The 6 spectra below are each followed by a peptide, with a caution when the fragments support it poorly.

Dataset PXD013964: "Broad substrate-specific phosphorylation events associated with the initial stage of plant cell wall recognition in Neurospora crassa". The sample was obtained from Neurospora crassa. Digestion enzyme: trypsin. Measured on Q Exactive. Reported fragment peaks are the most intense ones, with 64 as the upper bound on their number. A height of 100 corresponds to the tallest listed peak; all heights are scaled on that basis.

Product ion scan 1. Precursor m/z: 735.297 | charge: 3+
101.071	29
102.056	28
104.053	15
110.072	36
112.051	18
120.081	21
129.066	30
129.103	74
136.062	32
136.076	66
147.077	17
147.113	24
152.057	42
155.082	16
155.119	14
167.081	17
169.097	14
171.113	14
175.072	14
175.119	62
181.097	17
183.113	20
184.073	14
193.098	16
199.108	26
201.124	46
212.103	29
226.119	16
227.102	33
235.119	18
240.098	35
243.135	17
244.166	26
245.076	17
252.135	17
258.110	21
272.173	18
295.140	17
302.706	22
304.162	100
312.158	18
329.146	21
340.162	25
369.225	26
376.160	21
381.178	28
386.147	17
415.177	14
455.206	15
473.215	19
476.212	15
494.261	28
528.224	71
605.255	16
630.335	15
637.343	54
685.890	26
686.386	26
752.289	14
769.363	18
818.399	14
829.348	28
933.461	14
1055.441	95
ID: SSTAS(+79.97)S(+79.97)LELIPESHEGDER (less likely, 30%); alternatively SST(+79.97)ASS(+79.97)LELIPESHEGDER (less likely, 25%); alternatively SST(+79.97)AS(+79.97)SLELIPESHEGDER (less likely, 15%); alternatively SS(+79.97)TASS(+79.97)LELIPESHEGDER (less likely, 5%)
Peak labels for the leading candidate:
304.162,y2
1055.441,y9
528.224,y9^2
175.119,y1
110.072,imm H
102.056,imm E
829.348,y7
258.110,b3-H2O
329.146,b4-H2O
147.077,a2
605.255,y5
476.212,y4
175.072,b2
415.177,y7^2

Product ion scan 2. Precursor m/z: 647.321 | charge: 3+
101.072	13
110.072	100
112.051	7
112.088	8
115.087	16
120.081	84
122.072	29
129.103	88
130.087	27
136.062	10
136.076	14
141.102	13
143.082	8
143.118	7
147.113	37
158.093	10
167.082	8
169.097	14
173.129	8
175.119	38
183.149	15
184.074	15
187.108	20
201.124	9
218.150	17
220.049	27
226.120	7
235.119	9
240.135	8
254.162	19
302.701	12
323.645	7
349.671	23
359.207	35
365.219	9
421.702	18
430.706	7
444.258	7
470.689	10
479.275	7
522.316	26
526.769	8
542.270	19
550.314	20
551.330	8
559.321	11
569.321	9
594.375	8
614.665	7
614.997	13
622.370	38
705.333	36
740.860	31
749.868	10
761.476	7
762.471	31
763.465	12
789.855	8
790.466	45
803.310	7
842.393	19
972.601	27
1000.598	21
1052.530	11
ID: RPLPSAPAPLHYNS(+79.97)PSR (almost certain, 98%)
Peak labels:
110.072,imm H
790.466,b8
622.370,b6
175.119,y1
705.333,y6-H3PO4
359.207,y3
972.601,a10
1000.598,b10
542.270,y5-H3PO4
254.162,b2
842.393,y7-H3PO4
421.702,y7-H3PO4^2
136.076,imm Y
614.997,precursor-H3PO4^3 isotope
1052.530,y9-H3PO4
158.093,y1-NH3
470.689,y7^2
569.321,b11^2
551.330,b5
112.088,imm R-NH3
240.135,internal APA
526.769,y9-H3PO4^2
594.375,a6
614.665,precursor-H3PO4^3
444.258,b9^2
803.310,y6

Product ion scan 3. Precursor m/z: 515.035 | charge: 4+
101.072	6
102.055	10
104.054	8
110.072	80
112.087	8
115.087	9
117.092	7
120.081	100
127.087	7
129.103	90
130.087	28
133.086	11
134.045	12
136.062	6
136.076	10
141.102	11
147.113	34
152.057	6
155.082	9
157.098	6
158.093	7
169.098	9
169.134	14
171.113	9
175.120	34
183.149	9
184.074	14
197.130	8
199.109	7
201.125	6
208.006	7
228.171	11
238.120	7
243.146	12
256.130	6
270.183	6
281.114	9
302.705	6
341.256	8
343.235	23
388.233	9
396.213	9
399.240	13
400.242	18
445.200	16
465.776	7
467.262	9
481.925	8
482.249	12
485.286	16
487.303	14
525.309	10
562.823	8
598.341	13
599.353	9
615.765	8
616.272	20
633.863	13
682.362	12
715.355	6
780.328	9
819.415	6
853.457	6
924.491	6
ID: VKIPTGPAATSRPVS(+79.97)TAPVK (less likely, 35%); alternatively VKIPTGPAATSRPVST(+79.97)APVK (less likely, 20%); alternatively VKIPTGPAATS(+79.97)RPVSTAPVK (less likely, 20%); alternatively VKIPTGPAAT(+79.97)SRPVSTAPVK (less likely, 10%)
Peak labels for the leading candidate:
129.103,y1-H2O
147.113,y1
130.087,y1-NH3
343.235,y3
633.863,y13-H3PO4^2
598.341,y12-H3PO4^2
228.171,b2
112.087,imm R-NH3
562.823,y11-H3PO4^2
341.256,b3
270.183,b5^2

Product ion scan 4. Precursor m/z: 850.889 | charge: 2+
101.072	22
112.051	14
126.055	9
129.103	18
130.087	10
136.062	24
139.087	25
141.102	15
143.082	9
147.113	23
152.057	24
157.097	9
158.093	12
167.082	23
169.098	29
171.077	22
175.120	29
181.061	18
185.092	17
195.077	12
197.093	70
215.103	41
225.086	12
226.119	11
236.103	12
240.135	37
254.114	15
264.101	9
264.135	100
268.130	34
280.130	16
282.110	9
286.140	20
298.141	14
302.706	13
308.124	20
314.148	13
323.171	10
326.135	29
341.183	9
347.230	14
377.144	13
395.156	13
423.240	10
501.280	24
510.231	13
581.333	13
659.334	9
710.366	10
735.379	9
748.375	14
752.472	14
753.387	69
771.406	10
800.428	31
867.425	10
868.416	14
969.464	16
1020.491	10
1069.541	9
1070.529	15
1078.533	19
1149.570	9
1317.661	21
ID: (+42.01)-ATAPAATQTAS(+79.97)NATFR (about even, 60%); alternatively (+42.01)-ATAPAAT(+79.97)QTASNATFR (less likely, 25%); alternatively (+42.01)-ATAPAATQT(+79.97)ASNATFR (less likely, 5%)
Peak labels for the leading candidate:
197.093,b2-H2O
215.103,b2
240.135,internal APA
268.130,b3-H2O
175.120,y1
101.072,imm Q
1317.661,y13-H3PO4
286.140,b3
1078.533,y10-H3PO4
748.375,y7-H3PO4
158.093,y1-NH3
423.240,y3
341.183,internal TAPA
659.334,y13-H3PO4^2
1149.570,y11-H3PO4

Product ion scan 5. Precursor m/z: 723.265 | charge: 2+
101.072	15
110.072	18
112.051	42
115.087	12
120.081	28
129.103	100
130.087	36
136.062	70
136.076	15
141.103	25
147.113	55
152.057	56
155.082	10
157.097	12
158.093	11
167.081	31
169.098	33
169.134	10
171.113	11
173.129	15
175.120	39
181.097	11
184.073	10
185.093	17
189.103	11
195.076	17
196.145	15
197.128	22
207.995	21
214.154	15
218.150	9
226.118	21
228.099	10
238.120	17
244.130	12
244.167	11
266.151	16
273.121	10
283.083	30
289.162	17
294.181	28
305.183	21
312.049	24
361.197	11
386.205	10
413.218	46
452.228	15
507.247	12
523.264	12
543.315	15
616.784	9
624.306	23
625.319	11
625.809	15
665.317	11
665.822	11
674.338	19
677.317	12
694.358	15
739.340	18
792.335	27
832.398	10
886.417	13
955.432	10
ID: QLS(+79.97)FDS(+79.97)TSDSAK (more likely than not, 70%); alternatively QLS(+79.97)FDST(+79.97)SDSAK (less likely, 20%)
Peak labels for the leading candidate:
129.103,y1-H2O
147.113,y1
130.087,y1-NH3
120.081,imm F
792.335,y8-H3PO4
305.183,y3
214.154,a2
101.072,a1
507.247,y5
677.317,y7-H3PO4
218.150,y2

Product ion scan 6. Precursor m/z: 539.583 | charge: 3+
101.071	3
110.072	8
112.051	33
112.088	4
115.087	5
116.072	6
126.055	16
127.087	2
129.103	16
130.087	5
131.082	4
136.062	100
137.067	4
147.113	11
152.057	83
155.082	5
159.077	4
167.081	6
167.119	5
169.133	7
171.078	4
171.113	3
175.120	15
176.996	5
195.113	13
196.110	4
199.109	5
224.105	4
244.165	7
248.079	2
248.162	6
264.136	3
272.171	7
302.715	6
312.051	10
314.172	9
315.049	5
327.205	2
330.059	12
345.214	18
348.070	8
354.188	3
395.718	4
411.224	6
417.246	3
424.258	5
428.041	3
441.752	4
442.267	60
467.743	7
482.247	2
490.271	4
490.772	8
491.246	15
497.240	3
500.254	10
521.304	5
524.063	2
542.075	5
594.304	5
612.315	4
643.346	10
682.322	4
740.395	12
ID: SAT(+79.97)PGTQGPPPEAQAK (more likely than not, 65%); alternatively SATPGT(+79.97)QGPPPEAQAK (less likely, 20%)
Peak labels for the leading candidate:
129.103,y1-H2O
740.395,y7
147.113,y1
643.346,y6
130.087,y1-NH3
682.322,b8-H3PO4
159.077,b2
131.082,a2
497.240,b6-H3PO4
417.246,y4
101.071,imm Q